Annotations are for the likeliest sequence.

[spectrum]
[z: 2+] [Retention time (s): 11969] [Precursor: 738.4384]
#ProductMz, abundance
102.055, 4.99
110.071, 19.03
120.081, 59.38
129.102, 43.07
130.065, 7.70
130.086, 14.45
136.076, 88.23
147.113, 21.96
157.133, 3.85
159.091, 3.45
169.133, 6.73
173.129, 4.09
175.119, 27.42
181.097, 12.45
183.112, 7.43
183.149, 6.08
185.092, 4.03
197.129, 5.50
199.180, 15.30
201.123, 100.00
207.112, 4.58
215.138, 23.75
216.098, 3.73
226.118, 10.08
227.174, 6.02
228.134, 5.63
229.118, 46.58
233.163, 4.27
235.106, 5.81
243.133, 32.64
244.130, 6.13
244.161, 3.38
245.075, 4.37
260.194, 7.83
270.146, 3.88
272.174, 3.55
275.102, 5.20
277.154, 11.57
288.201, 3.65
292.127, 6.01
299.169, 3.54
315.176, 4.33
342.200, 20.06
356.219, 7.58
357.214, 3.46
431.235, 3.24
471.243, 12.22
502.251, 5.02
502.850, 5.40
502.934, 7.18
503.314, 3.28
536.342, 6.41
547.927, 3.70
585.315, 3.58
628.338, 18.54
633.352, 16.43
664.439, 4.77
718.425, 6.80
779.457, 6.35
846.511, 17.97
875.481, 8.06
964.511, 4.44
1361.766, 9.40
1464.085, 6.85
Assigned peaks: y1 (147.113); y2 (260.194); y4 (536.342); y5 (664.439); y6 (779.457); y8++ (503.314); b2 (229.118); b3 (342.200); b4 (471.243); y1-H2O (129.102); y1-NH3 (130.086); a2 (201.123); internal-ILE (356.219); internal-IDK (357.214); immonium E (102.055); immonium Y (136.076)
Matches:
#1 DILELIDKYLIK (99%)
Elemental formula: C70H118N14O20
Precursor mass error: -1.6 ppm
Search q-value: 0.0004
Observed mass: 1474.862 Da
Order not shown by the fragments: D1-I2, Y9-L10

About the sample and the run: Species of origin: Schistosoma mansoni. For digestion, trypsin was used.